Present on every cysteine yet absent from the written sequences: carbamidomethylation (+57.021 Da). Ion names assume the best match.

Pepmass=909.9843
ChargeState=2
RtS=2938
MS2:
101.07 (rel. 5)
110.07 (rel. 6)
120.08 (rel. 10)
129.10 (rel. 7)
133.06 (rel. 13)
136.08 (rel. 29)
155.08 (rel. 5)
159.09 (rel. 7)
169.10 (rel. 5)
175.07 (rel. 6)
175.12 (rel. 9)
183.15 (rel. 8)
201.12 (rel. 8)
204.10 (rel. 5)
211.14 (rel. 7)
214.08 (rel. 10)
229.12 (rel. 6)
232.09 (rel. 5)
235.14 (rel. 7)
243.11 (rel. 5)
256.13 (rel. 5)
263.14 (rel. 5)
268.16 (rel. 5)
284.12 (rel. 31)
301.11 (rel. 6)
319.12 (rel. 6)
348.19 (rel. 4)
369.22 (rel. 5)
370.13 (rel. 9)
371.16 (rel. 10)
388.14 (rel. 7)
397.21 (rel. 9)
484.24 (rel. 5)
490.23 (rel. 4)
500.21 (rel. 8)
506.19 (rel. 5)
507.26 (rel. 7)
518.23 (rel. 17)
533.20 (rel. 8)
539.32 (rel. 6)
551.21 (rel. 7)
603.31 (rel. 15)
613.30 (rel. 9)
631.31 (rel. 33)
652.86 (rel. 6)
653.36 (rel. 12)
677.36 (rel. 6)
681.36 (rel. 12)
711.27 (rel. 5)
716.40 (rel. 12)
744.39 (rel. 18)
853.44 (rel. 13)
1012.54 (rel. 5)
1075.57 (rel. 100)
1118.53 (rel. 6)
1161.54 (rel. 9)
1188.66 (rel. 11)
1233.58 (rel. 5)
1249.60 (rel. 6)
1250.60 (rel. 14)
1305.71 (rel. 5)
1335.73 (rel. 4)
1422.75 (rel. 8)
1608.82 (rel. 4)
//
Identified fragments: 120.08 [immonium F] | 155.08 [internal PG] | 175.07 [internal SS] | 175.12 [y(1)] | 183.15 [a(2)] | 201.12 [internal SI] | 211.14 [b(2)] | 268.16 [b(3)] | 284.12 [internal PGE] | 348.19 [internal SFI] | 369.22 [a(4)] | 371.16 [internal PGES] | 397.21 [b(4)] | 484.24 [b(5)] | 507.26 [y(5)] | 518.23 [internal PGESF] | 603.31 [a(6)] | 613.30 [b(6)-H2O] | 631.31 [b(6)] | 677.36 [y(7)] | 716.40 [a(7)] | 744.39 [b(7)] | 853.44 [y(17) 2+] | 1075.57 [y(11)] | 1188.66 [y(12)] | 1335.73 [y(13)] | 1422.75 [y(14)] | 1608.82 [y(16)]
ID: IPGESFIPTSIAVSASSR
Match confidence: 99%
Modified residues: none
Chemical formula: C80H131N21O27
Calculated mass: 1817.9523 Da
Matched intensity: 58%
Bond coverage: 10 of 17

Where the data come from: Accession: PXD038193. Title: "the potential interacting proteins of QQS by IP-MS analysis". The sample under study is from Arabidopsis thaliana. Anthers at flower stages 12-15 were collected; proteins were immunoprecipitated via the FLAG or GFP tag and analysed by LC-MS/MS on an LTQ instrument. Conditions of this sample: material: anthers; time: flower stage 12-15; genotype: wild type; extract: anti-FLAG immunoprecipitation. Enzymatic digestion was performed using trypsin. MS instrument: LTQ | fragmentation: HCD.